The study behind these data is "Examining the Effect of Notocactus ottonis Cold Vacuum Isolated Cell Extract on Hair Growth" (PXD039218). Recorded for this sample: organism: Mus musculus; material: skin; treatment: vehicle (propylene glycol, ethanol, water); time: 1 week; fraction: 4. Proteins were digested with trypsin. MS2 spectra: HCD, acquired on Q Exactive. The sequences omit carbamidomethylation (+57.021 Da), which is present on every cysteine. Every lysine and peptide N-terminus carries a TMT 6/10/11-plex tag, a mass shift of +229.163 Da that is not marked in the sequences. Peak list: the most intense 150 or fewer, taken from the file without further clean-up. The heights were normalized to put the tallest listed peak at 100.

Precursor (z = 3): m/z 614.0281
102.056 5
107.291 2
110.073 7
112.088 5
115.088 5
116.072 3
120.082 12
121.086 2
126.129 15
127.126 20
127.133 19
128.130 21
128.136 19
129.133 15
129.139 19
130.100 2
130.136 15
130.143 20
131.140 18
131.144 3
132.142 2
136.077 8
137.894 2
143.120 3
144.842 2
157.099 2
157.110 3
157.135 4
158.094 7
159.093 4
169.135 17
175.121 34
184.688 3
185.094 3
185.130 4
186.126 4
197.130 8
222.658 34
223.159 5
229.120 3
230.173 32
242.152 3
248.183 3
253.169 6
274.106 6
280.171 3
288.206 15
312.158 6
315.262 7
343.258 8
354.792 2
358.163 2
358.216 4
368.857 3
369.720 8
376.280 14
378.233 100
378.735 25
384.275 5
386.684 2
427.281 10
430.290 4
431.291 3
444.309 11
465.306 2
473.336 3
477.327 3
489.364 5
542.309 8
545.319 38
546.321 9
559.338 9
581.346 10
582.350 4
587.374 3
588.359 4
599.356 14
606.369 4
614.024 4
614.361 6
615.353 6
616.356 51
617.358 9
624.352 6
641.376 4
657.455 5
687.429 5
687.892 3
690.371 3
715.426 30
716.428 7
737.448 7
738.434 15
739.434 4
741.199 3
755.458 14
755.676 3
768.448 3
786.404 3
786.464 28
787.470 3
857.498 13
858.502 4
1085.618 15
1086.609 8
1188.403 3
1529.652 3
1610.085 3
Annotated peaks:
112.09: R-17 immonium
126.13: reporter
127.13: reporter
127.13: reporter
128.13: reporter
128.14: reporter
129.13: reporter
129.14: reporter
130.14: reporter
130.14: reporter
131.14: reporter
131.14: reporter
132.14: reporter iso1
157.11: y1-18
157.14: AL-28 internal
158.09: y1-17
169.14: PV-28 internal
175.12: y1
185.13: AL internal
197.13: PV internal
222.66: y3(2+)
223.16: y3(2+) iso1
229.12: LD internal
230.17: whole tag
242.15: AVA internal
274.11: SDA internal
280.17: y4(2+)
312.16: DPV internal
315.26: a1
343.26: b1
369.72: y6-17(2+)
378.23: y6(2+)
378.74: y6(2+) iso1
427.28: y3-17
430.29: b2
444.31: y3
542.31: y4-17
545.32: b3
546.32: b3 iso1
559.34: y4
581.35: PVDLR internal
582.35: PVDLR internal iso1
588.36: a4
614.02: parent(3+)
614.36: parent(3+) iso1
616.36: b4
617.36: b4 iso1
641.38: y5-17
687.43: a5
715.43: b5
716.43: b5 iso1
737.45: y6-18
738.43: y6-17
739.43: y6-17 iso1
755.46: y6
768.45: b6-18
786.46: b6
787.47: b6 iso1
857.50: b7
858.50: b7 iso1
1085.62: b9
Possible sequences:
- ISDAVAALDPVDLRR (0.99)
Calculated mass: 1839.0417 Da | Intensity explained: 80% | Cleavages seen: 11 of 14 | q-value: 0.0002 | From protein: Myomesin 2 (Myom2, Q14BI5) | Residues: 471-485